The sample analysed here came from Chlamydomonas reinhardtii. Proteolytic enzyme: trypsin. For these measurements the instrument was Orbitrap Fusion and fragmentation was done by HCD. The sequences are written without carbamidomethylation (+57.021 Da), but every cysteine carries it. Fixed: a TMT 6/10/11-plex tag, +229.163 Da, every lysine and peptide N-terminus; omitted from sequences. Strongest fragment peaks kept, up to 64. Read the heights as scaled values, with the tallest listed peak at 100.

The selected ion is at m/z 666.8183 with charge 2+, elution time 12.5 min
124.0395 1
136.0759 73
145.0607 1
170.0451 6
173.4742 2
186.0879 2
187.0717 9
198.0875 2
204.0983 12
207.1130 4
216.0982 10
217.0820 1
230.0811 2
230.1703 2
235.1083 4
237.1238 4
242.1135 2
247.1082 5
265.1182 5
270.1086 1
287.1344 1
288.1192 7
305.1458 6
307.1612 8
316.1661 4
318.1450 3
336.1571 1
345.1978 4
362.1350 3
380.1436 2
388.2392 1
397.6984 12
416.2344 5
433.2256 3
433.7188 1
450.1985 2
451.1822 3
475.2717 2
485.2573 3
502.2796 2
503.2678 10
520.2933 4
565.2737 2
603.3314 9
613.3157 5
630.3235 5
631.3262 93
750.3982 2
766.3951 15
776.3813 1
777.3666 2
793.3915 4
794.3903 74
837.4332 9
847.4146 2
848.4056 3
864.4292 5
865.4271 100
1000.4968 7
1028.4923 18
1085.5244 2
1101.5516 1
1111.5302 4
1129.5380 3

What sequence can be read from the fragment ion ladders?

The precursor's neutral mass is 1331.622 Da, given m/z 666.8183 and charge 2+.

Series: b; read from: N-terminus; start: a proton (1.007):
b1 345.1978: +344.1905 = D with the terminal +229.16
b2 416.2344: +71.0366 = A
b3 503.2678: +87.0334 = S
b4 631.3262: +128.0584 = Q
b5 794.3903: +163.0641 = Y
b6 865.4271: +71.0368 = A
b7 1028.4923: +163.0652 = Y
b8 1129.5380: +101.0457 = T
Between the last b ion and the whole peptide (MH+ - H2O): 185.08 = maybe A + N, or G + Q; order not shown

Sequence with mass gaps: DASQYAYT<gap 185.08>.

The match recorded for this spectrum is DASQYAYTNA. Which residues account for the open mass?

185.08 = NA (calculated 185.080)
The whole peptide comes to 1331.620 Da, against 1331.622 measured.

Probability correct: 99%
Peak identities:
  204.0983 y(2)
  305.1458 y(3)
  345.1978 b(1)
  416.2344 b(2)
  503.2678 b(3)
  631.3262 b(4)
  794.3903 b(5)
  865.4271 b(6)
  1028.4923 b(7)
  1129.5380 b(8)
  186.0879 y(2)-H2O
  187.0717 y(2)-NH3
  287.1344 y(3)-H2O
  288.1192 y(3)-NH3
  450.1985 y(4)-H2O
  451.1822 y(4)-NH3
  485.2573 b(3)-H2O
  613.3157 b(4)-H2O
  776.3813 b(5)-H2O
  777.3666 b(5)-NH3
  847.4146 b(6)-H2O
  848.4056 b(6)-NH3
  1111.5302 b(8)-H2O
  388.2392 a(2)
  475.2717 a(3)
  603.3314 a(4)
  766.3951 a(5)
  837.4332 a(6)
  1000.4968 a(7)
  198.0875 int(SQ-H2O)
  207.1130 int(YA-CO)
  216.0982 int(SQ)
  235.1083 int(YA)
  237.1238 int(YT-CO)
  247.1082 int(YT-H2O)
  265.1182 int(YT)
  318.1450 int(AYT-H2O)
  336.1571 int(AYT)
  136.0759 imm. Y
  230.1703 cleaved tag